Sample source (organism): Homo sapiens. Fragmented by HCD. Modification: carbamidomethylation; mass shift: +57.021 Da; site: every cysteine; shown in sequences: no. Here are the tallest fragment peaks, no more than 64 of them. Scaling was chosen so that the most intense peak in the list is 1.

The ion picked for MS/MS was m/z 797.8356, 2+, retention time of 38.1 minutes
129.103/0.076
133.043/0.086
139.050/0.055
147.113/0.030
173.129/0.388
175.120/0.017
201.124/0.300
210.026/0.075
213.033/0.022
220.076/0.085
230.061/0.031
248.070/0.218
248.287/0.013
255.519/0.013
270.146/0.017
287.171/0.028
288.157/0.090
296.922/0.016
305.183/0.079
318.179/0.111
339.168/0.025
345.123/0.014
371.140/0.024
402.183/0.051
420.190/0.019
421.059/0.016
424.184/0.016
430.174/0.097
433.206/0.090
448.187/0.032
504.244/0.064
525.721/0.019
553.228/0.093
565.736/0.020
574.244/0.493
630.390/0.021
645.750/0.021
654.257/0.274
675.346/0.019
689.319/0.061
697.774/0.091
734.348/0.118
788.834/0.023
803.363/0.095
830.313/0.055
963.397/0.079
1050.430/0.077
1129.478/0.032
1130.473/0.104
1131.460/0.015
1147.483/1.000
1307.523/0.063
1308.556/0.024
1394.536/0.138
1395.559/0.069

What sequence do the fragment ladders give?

Precursor: m/z 797.8356; charge: 2+; neutral mass: 1593.657 Da.

Reading from the C-terminal end, the y series starts at water plus a proton (19.018):
y1 147.113: +128.095 = K
y3 318.179: +171.066 = a gap that could be G + N
y4 433.206: +115.027 = D
y5 504.244: +71.038 = A
y7 689.319: +185.075 = a gap that could be A + N, or G + Q
y8 803.363: +114.044 = N
y9 963.397: +160.034 = C(+57.02)
y10 1050.430: +87.033 = S
y11 1147.483: +97.053 = P
y12 1307.523: +160.040 = C(+57.02)
y13 1394.536: +87.013 = S
Going from the last y ion to the whole peptide (MH+): 200.13 = a gap that could be L/I + S, or T + V

b series read N-terminus first; origin at a proton (1.007):
b2 201.124: +200.117 = a gap that could be L/I + S, or T + V
b3 288.157: +87.033 = S
b4 448.187: +160.030 = C(+57.02)

Reading, N- to C-terminus: {200.117}SCPSCN{185.075}AD{171.066}K (unresolved stretches are given as masses).

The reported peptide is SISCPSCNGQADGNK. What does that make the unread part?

The gap of 200.117 is SI, calculated 200.116.
The gap of 185.075 is GQ, calculated 185.080.
The gap of 171.066 is GN, calculated 171.064.
Calculated mass 1593.651 Da; observed 1593.657 Da.

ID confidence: 99%
Matched peaks: 129.10 [y1-H2O] | 133.04 [immonium C(cam)] | 147.11 [y1] | 173.13 [a2] | 201.12 [b2] | 220.08 [int(SC-CO)] | 230.06 [int(SC-H2O)] | 248.07 [int(SC)] | 270.15 [b3-H2O] | 288.16 [b3] | 318.18 [y3] | 345.12 [int(SCP)] | 402.18 [y8++] | 420.19 [a4] | 430.17 [b4-H2O] | 433.21 [y4] | 448.19 [b4] | 504.24 [y5] | 525.72 [y10++] | 565.74 [y11-NH3++] | 574.24 [y11++] | 645.75 [y12-NH3++] | 654.26 [y12++] | 689.32 [y7] | 697.77 [y13++] | 788.83 [precursor-H2O++] | 803.36 [y8] | 963.40 [y9] | 1050.43 [y10] | 1129.48 [y11-H2O] | 1130.47 [y11-NH3] | 1147.48 [y11] | 1307.52 [y12] | 1394.54 [y13]